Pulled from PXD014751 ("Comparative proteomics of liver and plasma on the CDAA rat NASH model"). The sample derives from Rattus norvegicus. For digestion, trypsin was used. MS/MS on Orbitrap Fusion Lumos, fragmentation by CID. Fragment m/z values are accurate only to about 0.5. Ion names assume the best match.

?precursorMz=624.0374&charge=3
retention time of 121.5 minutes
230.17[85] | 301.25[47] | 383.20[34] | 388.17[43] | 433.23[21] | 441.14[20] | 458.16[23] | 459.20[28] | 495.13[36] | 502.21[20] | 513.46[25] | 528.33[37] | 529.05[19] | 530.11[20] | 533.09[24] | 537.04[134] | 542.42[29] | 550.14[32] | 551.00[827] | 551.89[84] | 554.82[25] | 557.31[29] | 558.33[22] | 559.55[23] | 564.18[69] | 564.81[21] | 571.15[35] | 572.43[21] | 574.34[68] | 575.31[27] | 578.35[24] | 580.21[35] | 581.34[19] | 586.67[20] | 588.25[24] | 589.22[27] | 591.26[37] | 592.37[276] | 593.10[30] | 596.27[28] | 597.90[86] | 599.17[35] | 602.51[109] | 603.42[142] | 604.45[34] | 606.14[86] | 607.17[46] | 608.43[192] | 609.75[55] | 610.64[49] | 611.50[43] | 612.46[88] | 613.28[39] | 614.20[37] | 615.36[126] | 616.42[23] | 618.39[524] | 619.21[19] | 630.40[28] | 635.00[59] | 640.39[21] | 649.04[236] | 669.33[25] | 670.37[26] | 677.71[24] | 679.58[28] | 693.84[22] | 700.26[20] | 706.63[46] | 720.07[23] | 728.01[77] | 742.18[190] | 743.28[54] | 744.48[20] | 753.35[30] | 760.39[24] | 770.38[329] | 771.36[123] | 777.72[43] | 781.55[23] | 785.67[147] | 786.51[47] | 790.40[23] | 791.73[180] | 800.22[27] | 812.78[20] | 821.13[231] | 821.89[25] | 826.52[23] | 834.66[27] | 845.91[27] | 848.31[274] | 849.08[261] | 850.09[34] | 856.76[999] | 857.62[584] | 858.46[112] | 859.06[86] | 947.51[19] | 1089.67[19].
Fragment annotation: {"574.34": "y4", "770.38": "y6", "785.67": "y12++", "301.25": "b1", "459.20": "b3", "230.17": "b3++", "630.40": "b5", "551.00": "b7++", "649.04": "b9++", "791.73": "b11++", "848.31": "b12++", "612.46": "b5-H2O or y8-NH3++", "742.18": "y11++ or b10++", "618.39": "prec-H2O+++", "575.31": "y4 isotope", "771.36": "y6 isotope"}
Top hit: (tmt)-ASAGNLK(tmt)PVWVNR (0.99)
Modifications: a TMT 6/10/11-plex tag on the N-terminus and a TMT 6/10/11-plex tag on K7
Bonds covered: 7 of 12
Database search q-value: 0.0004
Protein: Aldehyde dehydrogenase family 16 member A1 (Aldh16a1, Q3T1L0)
Species: Rattus norvegicus
Termini: one end was not made by the enzyme
Residues the ladder does not order: S2-A3, G4-N5, L6-K7, P8-V9, W10-V11